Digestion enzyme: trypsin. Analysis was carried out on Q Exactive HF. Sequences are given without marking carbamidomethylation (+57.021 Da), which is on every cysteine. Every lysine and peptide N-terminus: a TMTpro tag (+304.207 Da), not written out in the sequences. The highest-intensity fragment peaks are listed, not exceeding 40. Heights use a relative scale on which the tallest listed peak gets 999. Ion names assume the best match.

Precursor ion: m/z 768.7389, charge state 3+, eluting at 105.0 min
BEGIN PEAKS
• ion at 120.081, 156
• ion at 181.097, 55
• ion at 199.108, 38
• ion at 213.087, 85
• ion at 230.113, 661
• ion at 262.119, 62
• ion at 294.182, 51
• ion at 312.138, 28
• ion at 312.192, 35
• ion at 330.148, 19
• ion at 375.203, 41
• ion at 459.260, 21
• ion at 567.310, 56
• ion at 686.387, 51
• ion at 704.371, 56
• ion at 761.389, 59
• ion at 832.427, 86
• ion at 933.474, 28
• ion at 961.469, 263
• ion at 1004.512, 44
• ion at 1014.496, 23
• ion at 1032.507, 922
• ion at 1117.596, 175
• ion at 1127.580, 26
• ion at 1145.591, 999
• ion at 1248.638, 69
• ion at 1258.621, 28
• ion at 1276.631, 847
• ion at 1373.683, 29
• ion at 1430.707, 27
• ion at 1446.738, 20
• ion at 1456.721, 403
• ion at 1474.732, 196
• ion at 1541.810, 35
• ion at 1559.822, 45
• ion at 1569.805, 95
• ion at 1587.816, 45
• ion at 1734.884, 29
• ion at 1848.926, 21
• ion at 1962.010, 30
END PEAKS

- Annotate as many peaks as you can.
  230.113 (y2), 567.310 (b2), 704.371 (b3), 761.389 (b4), 832.427 (b5), 961.469 (b6), 1032.507 (b7), 1145.591 (b8), 1276.631 (b9), 1373.683 (b10), 1474.732 (b11), 1587.816 (b12), 1734.884 (b13), 1848.926 (b14), 1962.010 (b15), 213.087 (y2-NH3), 1014.496 (b7-H2O), 1127.580 (b8-H2O), 1258.621 (b9-H2O), 1456.721 (b11-H2O), 1569.805 (b12-H2O), 933.474 (a6), 1004.512 (a7), 1117.596 (a8), 1248.638 (a9), 1446.738 (a11), 1559.822 (a12), 181.097 (int. PT-H2O), 199.108 (int. PT), 262.119 (int. FN), 294.182 (int. PTI-H2O), 312.138 (int. MPT-H2O), 312.192 (int. PTI), 330.148 (int. MPT), 375.203 (int. IFN), 459.260 (int. PTIF), 686.387 (int. PTIFNL), 120.081 (F immonium)

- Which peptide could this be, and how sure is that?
    FDHGAEAIMPTIFNLIPN	99%

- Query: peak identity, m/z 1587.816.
  The signal at m/z 1587.816 is annotated b12: the first 12 residues (FDHGAEAIMPTI), charge 1+.

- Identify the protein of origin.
  Cytoplasmic linker associated protein 1 (Clasp1, F1LNQ9), residues 403 to 420.

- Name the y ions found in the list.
  y2.

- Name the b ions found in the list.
  b2, b3, b4, b5, b6, b7, b8, b9, b10, b11, b12, b13, b14 and b15.